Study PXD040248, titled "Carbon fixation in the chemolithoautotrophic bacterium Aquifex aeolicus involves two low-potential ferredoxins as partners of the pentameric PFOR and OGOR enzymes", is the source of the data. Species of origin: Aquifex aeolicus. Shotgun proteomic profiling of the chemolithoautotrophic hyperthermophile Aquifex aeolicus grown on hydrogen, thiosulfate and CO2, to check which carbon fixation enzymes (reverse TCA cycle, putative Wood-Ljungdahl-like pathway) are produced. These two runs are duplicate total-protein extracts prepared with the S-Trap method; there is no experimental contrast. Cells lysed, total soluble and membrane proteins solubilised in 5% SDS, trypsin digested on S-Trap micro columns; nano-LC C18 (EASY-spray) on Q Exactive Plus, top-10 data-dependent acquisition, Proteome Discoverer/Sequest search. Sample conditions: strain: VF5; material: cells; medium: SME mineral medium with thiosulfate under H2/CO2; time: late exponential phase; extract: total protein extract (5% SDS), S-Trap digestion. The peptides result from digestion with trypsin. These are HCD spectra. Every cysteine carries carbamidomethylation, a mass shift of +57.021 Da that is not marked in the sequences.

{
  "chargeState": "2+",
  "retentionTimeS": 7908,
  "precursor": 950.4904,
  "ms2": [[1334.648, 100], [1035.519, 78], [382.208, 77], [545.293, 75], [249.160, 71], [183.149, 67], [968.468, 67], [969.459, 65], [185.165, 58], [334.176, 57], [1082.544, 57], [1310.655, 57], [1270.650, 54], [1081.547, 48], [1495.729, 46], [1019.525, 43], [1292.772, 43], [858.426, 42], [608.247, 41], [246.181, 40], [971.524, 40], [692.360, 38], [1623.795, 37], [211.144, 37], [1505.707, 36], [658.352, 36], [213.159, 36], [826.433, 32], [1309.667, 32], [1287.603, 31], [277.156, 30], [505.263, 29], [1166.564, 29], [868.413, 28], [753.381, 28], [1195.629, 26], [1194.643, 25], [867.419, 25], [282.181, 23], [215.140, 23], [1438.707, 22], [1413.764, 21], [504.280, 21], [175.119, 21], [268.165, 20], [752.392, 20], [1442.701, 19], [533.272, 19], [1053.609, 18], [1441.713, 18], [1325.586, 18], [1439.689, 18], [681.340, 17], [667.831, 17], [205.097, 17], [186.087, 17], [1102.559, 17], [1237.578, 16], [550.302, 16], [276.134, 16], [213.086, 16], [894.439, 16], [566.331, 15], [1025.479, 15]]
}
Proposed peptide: LAPIGNPAMPM[Oxidation]VFPDSVK, tentative; or LAPIGNPAM[Oxidation]PMVFPDSVK, tentative
The site of the modification is ambiguous.
Source protein: Peroxiredoxin family protein (aq_389, O66710)
Measured neutral mass: 1898.966 Da
Marked peaks, assuming the first: 246.181 -> y(2) | 545.293 -> y(5) | 692.360 -> y(6) | 1035.519 -> y(9) | 1166.564 -> y(10) | 1237.578 -> y(11) | 1334.648 -> y(12) | 667.831 -> y(12)^2 | 1505.707 -> y(14) | 858.426 -> y(16)^2 | 282.181 -> b(3) | 566.331 -> b(6) | 971.524 -> y(9)-64 | 1102.559 -> y(10)-64 | 1270.650 -> y(12)-64 | 1441.713 -> y(14)-64 | 826.433 -> y(16)-64^2 | 268.165 -> int PIG | 382.208 -> int PIGN | 550.302 -> int PIGNPA